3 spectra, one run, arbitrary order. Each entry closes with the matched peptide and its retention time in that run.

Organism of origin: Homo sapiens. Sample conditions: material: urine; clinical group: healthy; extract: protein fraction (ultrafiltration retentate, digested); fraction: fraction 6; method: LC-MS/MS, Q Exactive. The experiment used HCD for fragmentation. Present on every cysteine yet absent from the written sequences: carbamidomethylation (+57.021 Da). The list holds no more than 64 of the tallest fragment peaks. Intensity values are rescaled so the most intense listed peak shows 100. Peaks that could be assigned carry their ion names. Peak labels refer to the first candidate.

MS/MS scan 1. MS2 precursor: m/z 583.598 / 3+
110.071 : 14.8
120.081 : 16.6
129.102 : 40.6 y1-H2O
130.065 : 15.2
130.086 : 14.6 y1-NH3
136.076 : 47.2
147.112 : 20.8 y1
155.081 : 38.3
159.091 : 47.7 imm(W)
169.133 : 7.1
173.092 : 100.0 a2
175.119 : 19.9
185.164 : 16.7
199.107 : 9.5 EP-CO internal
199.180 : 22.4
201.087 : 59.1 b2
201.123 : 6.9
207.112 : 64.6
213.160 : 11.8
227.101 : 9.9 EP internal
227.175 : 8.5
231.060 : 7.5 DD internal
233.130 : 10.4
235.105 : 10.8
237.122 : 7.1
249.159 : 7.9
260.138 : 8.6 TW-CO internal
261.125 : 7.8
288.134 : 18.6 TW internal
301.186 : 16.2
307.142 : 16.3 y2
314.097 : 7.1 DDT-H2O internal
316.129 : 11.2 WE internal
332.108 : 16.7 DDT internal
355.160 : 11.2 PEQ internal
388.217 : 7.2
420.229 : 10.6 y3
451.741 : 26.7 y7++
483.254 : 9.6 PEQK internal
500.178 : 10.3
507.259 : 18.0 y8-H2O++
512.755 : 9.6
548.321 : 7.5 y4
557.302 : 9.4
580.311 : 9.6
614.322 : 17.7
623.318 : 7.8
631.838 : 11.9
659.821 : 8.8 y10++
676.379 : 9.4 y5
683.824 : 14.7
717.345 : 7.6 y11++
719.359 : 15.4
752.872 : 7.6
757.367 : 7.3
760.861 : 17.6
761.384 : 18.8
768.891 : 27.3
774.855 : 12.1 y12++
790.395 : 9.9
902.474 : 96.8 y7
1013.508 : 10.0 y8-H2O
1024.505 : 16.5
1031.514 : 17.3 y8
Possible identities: {"AEDDTWEPEQKLCK": "secure"}
tR = 24.5 min

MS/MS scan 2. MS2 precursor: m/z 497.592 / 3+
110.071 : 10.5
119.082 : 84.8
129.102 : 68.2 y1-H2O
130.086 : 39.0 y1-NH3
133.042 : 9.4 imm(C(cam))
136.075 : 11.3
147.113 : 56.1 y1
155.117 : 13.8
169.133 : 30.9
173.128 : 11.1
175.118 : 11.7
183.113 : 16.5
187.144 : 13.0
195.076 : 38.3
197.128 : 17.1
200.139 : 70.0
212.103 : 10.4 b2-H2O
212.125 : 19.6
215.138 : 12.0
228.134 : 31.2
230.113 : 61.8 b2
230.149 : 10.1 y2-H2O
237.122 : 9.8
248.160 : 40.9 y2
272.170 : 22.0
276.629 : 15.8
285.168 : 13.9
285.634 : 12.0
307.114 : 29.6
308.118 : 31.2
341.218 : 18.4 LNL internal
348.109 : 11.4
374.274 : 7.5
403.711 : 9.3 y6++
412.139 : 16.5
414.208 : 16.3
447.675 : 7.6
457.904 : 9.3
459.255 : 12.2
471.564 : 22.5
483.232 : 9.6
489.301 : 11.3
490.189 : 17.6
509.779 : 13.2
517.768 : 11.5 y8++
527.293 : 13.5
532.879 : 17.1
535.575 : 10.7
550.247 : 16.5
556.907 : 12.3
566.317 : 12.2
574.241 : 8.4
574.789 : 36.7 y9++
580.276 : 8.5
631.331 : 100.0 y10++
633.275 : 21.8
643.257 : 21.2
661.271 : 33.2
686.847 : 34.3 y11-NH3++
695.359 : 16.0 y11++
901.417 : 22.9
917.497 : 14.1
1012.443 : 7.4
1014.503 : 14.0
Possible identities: {"TQLNLDRCELTK": "secure"}
tR = 24.3 min

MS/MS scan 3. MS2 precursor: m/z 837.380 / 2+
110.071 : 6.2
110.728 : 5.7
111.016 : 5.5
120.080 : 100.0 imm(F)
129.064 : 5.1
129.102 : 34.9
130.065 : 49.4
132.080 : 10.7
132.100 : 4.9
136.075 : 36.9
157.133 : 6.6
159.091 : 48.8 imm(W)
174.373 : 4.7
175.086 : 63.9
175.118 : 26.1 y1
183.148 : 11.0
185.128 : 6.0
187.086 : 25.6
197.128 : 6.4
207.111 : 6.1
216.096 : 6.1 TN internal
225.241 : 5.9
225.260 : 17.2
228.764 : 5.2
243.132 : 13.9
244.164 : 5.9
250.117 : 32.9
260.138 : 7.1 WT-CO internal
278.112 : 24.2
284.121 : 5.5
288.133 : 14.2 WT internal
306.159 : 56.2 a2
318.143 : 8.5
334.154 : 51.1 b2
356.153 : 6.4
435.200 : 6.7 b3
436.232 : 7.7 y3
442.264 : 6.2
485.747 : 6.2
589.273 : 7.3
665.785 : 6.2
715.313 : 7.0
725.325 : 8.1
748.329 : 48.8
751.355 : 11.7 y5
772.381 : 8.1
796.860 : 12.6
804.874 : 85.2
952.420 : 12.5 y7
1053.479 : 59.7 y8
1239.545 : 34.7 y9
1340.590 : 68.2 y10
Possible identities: {"FWTWTNSWENFR": "secure"}
tR = 47.0 min